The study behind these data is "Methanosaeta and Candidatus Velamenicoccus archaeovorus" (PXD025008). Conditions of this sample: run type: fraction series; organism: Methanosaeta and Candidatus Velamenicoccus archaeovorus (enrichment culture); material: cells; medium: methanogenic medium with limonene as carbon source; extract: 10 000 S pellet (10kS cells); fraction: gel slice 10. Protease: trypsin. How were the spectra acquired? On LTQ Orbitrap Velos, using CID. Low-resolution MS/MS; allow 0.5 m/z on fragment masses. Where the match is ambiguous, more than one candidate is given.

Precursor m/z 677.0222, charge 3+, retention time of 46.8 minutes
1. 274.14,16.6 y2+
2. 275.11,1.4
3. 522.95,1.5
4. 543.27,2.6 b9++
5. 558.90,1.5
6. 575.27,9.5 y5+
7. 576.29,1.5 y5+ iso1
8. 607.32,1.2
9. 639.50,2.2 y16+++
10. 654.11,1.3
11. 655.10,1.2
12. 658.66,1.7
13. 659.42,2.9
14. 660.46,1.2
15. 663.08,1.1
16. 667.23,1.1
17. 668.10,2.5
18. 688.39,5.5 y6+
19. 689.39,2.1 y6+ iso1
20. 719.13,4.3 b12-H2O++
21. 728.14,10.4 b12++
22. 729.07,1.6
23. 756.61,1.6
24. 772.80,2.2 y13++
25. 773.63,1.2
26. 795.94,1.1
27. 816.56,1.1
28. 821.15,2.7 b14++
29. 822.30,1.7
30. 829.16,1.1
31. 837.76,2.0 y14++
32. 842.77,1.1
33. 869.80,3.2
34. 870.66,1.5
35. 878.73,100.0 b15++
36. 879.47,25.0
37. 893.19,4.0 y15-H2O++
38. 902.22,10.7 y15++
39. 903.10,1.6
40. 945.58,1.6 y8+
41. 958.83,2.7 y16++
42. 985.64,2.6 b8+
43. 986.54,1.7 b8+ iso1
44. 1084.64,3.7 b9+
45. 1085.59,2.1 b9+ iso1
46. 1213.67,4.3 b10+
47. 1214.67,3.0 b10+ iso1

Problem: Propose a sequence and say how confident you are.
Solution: ILEESRQEVEKLGEDVR (99%)

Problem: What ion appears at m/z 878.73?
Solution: m/z 878.73 is identified as b15++, representing the first 15 residues (ILEESRQEVEKLGED), charge 2+.